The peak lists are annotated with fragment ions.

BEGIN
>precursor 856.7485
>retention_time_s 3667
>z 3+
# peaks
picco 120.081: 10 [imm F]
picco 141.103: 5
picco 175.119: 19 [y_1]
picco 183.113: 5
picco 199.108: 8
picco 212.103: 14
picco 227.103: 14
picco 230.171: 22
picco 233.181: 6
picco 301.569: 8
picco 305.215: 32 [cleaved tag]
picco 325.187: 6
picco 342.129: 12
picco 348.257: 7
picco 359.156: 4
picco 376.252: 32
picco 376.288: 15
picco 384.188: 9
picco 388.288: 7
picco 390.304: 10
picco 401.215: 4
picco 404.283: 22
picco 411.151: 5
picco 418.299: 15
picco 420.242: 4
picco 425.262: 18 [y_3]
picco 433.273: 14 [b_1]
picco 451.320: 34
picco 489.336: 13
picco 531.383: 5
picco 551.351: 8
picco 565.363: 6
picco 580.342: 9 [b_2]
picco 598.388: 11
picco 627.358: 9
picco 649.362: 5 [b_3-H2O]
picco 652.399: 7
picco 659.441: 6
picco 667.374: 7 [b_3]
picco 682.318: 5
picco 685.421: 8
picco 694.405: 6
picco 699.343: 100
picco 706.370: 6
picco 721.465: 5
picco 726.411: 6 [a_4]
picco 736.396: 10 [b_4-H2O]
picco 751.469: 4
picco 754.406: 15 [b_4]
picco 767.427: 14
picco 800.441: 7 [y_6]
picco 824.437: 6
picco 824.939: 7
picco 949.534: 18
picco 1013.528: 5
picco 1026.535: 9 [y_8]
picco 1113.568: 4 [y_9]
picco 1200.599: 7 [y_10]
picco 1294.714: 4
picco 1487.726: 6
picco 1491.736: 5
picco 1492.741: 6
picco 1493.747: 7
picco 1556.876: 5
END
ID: [+304.2071]-QFSSPEDC[+57.0215]LSSPEFLDHIR
Match probability: 99%
Modifications: a TMTpro tag on the N-terminus and carbamidomethylation on C8
Monoisotopic mass: 2567.2287 Da
Precursor mass error: -2.0 ppm
Bonds covered: 10 of 18
Precursor neutral mass: 2567.224 Da

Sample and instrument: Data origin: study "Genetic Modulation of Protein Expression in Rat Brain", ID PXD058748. The sample under study is from Rattus norvegicus. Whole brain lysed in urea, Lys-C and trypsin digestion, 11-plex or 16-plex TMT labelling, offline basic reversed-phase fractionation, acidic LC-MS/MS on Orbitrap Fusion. Recorded for this sample: material: whole brain. Proteins were subjected to digestion with trypsin. Data were collected with HCD fragmentation on Orbitrap Fusion.